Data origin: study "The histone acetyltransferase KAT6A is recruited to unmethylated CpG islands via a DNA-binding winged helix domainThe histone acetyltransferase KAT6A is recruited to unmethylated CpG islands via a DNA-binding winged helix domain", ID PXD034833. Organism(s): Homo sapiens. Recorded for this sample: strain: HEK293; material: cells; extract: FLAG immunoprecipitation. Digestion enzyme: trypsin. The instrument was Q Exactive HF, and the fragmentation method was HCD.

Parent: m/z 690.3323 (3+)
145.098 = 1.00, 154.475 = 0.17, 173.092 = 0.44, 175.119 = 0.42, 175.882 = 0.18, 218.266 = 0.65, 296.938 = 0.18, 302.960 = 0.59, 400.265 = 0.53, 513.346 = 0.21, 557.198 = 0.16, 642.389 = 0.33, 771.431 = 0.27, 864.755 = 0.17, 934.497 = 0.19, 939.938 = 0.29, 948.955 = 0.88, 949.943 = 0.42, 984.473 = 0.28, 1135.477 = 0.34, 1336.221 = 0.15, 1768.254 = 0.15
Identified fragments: 145.098 (a2), 173.092 (b2), 175.119 (y1), 400.265 (y3), 513.346 (y4), 642.389 (y5), 771.431 (y6), 934.497 (y7), 939.938 (y16-H2O++), 948.955 (y16++), 984.473 (y17++), 1135.477 (b11)
First choice: TASETRSEGSEYEEIPKR
Chance of being right: 0.90
PTMs: none
Formula: C85H137N25O35
Precursor error: +2.0 ppm
Matched intensity: 65%
Backbone bonds with an ion: 8 of 17
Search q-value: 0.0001
Measured neutral mass: 2067.975 Da
Stretches of unproven order: S3-E11, P16-K17